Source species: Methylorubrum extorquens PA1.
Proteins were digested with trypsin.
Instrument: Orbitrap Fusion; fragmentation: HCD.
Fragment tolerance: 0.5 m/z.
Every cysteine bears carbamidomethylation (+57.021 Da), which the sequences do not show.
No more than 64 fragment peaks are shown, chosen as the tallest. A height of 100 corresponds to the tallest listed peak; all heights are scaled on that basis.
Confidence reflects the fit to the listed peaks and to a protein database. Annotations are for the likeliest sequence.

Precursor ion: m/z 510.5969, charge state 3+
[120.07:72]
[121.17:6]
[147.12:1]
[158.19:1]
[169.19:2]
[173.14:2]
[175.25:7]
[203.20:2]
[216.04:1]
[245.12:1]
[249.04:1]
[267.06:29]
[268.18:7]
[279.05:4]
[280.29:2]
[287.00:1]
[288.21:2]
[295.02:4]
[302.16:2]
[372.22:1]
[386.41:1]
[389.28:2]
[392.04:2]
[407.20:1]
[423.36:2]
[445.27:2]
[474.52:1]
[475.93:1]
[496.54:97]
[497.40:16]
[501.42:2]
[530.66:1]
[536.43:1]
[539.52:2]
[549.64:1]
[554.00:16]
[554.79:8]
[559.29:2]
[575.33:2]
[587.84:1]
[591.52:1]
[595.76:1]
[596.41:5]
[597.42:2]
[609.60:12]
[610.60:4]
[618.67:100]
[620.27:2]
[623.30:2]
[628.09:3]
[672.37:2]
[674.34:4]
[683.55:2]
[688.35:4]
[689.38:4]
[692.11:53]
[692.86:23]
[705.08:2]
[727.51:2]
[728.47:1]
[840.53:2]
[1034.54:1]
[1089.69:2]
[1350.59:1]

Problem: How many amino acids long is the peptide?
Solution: Its length is 12 residues.

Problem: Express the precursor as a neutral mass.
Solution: Applying (m/z − 1.00728) × 3 yields 1528.769 Da.

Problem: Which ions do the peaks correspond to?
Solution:
- y1 +R, 175.25
- y6, 688.35
- y8++ +FR, 496.54
- y9++ +D, 554.00
- y10++ +E, 618.67
- y11++ +F, 692.11
- b2 +FF, 295.02
- y10-H2O++, 609.60
- a2, 267.06
- imm. F, 120.07

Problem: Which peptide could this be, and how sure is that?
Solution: FFEDFRLGETIR - 99%

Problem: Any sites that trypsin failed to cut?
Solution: The sequence shows 1: after R6.

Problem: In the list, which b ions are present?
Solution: b2.

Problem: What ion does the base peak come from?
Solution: What appears at m/z 618.67 is y10++, namely the last 10 residues (EDFRLGETIR), charge 2+.